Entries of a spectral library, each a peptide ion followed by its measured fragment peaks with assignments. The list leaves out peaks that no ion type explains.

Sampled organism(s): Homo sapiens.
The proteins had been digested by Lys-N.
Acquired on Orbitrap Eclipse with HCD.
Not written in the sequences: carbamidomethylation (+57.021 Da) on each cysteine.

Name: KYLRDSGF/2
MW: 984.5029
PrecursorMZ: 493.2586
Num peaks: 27
120.08 11 imm(F)
136.08 4 imm(Y)
166.09 9 y1
223.11 3 y2
274.15 1 b2-H2O
275.14 2 b2-NH3
292.16 2 b2
330.18 2 b5-NH3 2+
338.69 1 b5 2+
385.22 1 int(LRD)
402.20 1 b7-NH3 2+
410.72 2 b7 2+
433.25 2 int(YLR)
484.25 2 precursor-H2O 2+
484.74 20 precursor-NH3 2+
564.24 3 y5-NH3
581.27 7 y5
659.34 2 b5-NH3
676.37 3 b5
677.34 1 y6-NH3
694.35 48 y6
792.43 2 a7
803.40 3 b7-NH3
820.43 6 b7
839.41 2 y7-H2O
840.40 2 y7-NH3
857.41 100 y7
Match probability: 99%

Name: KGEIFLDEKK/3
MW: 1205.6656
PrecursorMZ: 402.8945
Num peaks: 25
120.08 100 imm(F)
129.10 65 y1-H2O
129.59 4 y2-NH3 2+
130.09 4 y1-NH3
147.11 8 y1
186.12 5 b2
187.07 3 int(GE)
193.62 9 y3-H2O 2+
229.12 4 int(LD)
275.21 17 y2
297.16 3 b3-H2O
298.14 8 b3-NH3
300.15 6 int(GEI)
315.17 11 b3
386.24 9 y3-H2O
400.25 12 a4
411.22 13 b4-NH3
428.25 35 b4
501.26 5 y4-H2O
519.28 44 y4
547.32 9 a5
558.29 6 b5-NH3
575.32 29 b5
632.36 34 y5
779.43 11 y6
Match probability: 99%

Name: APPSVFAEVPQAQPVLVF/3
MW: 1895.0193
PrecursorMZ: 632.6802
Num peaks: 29
120.08 77 imm(F)
141.10 11 a2
166.09 77 y1
169.10 11 b2
169.13 38 int(VP-CO)
185.16 9 int(VL-CO)
197.13 30 int(VP)
198.13 5 int(VP) isotope
200.10 8 int(QA)
213.16 11 int(VL)
226.12 31 int(PQ)
265.15 27 y2
310.21 21 int(PVL)
325.19 6 int(VPQ)
381.21 13 int(PPSV)
425.21 54 int(PQAQ)
434.24 5 b5-H2O
452.25 10 b5
522.27 7 int(PQAQP)
528.28 8 int(PPSVF)
599.32 23 b6
670.35 23 b7
771.40 8 a8
781.39 12 b8-H2O
799.40 66 b8
870.47 13 a9
880.45 10 b9-H2O
898.46 100 b9
1322.66 25 b13
Match probability: 99%